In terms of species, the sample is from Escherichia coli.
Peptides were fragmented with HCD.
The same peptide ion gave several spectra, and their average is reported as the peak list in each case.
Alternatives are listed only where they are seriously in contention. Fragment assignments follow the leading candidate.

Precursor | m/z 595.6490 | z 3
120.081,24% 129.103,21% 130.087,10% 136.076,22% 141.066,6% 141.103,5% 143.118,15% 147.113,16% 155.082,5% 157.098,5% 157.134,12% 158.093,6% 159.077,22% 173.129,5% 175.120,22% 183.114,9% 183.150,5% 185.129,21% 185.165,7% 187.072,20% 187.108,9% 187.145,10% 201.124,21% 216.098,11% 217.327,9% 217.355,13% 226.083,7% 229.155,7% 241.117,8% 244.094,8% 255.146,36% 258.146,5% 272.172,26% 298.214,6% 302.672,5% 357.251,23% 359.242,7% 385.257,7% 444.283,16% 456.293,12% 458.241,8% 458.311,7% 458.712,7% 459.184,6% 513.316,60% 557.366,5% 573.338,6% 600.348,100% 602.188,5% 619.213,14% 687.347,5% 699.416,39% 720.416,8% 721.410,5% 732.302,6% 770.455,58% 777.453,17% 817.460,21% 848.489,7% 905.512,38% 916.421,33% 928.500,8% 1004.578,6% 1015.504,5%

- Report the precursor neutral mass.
  By the relation M = (m/z − 1.00728) × 3, M is 1783.925 Da.

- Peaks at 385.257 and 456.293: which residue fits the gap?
  The gap amounts to 71.036; the matching residue is alanine (A) at residue mass 71.037.

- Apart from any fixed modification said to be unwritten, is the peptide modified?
  Yes, carbamidomethylation on C4.

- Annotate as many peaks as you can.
  175.120	y1
272.172	y2
385.257	y3
456.293	y4
513.316	y5
600.348	y6
699.416	y7
770.455	y8
185.129	b2
298.214	b3
458.241	b4
687.347	b7
916.421	b9
158.093	y1-NH3
255.146	y2-NH3
157.134	a2
141.066	internal GT-H2O
159.077	internal GT
187.108	internal VS
216.098	internal SGA
258.146	internal AVS

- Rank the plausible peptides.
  {"LAIC[Carbamidomethyl]GTANDVAVSGAIPR": "firm, 99%"}

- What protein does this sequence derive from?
  Carbamoyl dehydratase HypE (hypE, P24193), residues 75 to 92.